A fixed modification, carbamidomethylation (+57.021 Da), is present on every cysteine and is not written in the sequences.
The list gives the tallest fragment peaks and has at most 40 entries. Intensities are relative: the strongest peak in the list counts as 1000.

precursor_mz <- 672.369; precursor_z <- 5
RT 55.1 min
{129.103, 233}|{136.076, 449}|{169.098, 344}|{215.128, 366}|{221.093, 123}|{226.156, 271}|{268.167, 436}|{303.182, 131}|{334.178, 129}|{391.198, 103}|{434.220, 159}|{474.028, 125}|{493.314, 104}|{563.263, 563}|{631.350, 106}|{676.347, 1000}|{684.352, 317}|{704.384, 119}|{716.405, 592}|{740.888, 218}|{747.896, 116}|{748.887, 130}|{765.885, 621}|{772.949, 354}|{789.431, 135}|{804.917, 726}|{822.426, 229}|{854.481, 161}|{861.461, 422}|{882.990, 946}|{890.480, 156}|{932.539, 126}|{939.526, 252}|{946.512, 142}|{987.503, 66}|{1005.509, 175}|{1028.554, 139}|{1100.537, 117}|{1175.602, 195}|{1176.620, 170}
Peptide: PAVPMKPMSINSNLLGYIGIDTIIEQMRKK [highly likely]
Intensity explained: 48%; From protein: Neuronal-specific septin-3 (SEPTIN3, Q9UH03); Protein's organism: Homo sapiens
What each peak is:
{129.103, 233} y1-H2O|{136.076, 449} Imm-Y|{169.098, 344} b2|{215.128, 366} ?|{221.093, 123} int GY|{226.156, 271} int KP|{268.167, 436} b3|{303.182, 131} ?|{334.178, 129} int LGY|{391.198, 103} int GYIG|{434.220, 159} ?|{474.028, 125} ?|{493.314, 104} ?|{563.263, 563} ?|{631.350, 106} y10(2+)|{676.347, 1000} ?|{684.352, 317} b13(2+)|{704.384, 119} b7-NH3|{716.405, 592} y12(2+)|{740.888, 218} b14(2+)|{747.896, 116} ?|{748.887, 130} ?|{765.885, 621} ?|{772.949, 354} y13(2+)|{789.431, 135} ?|{804.917, 726} ?|{822.426, 229} ?|{854.481, 161} y14(2+)|{861.461, 422} ?|{882.990, 946} y15(2+)|{890.480, 156} ?|{932.539, 126} y7|{939.526, 252} y16(2+)|{946.512, 142} ?|{987.503, 66} ?|{1005.509, 175} ?|{1028.554, 139} b28(3+)|{1100.537, 117} ?|{1175.602, 195} ?|{1176.620, 170} ?

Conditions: Sample organism: Homo sapiens. The enzyme used for digestion was trypsin. Ions fragmented via HCD.